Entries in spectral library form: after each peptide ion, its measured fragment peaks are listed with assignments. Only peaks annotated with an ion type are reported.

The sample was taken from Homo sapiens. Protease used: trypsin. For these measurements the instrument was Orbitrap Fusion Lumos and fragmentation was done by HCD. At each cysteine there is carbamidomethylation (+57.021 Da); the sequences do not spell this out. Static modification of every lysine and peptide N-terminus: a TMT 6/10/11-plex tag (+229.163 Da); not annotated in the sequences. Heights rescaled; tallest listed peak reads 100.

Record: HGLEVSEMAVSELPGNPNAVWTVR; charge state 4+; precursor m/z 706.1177
155.081 ... 10 internal PG
175.118 ... 14 y1
199.071 ... 7 internal SE-H2O
212.102 ... 11 internal NP
217.081 ... 17 internal SE
230.170 ... 9 intact tag
269.124 ... 37 internal PGN
269.171 ... 6 b3^2
283.139 ... 10 internal PNA
330.167 ... 5 internal SEL
333.692 ... 31 b4^2
348.121 ... 9 internal SEM
367.230 ... 8 b1
375.235 ... 11 y3
382.207 ... 8 internal LPGN
383.227 ... 28 b5^2
417.737 ... 32 b6-H2O^2
424.249 ... 6 b2
426.743 ... 14 b6^2
471.762 ... 18 y8^2
482.259 ... 73 b7-H2O^2
491.264 ... 100 b7^2
537.335 ... 15 b3
551.254 ... 6 internal PGNPNA
556.784 ... 59 b8^2
561.314 ... 42 y4
583.299 ... 7 b9-H2O^2
592.303 ... 50 b9^2
597.306 ... 8 y11-NH3^2
605.822 ... 14 y11^2
660.382 ... 24 y5
666.378 ... 39 b4
676.346 ... 13 b11-H2O^2
731.420 ... 29 y6
765.445 ... 30 b5
834.469 ... 8 b6-H2O
845.463 ... 23 y7
852.475 ... 10 b6
925.489 ... 7 y8-NH3
942.516 ... 93 y8
953.522 ... 5 a7
963.505 ... 7 b7-H2O
981.520 ... 48 b7
1056.558 ... 10 y9
1112.564 ... 14 b8
1113.576 ... 21 y10
1183.599 ... 21 b9
1193.604 ... 9 y11-NH3
1210.632 ... 66 y11
1282.658 ... 7 b10
Certainty: 99%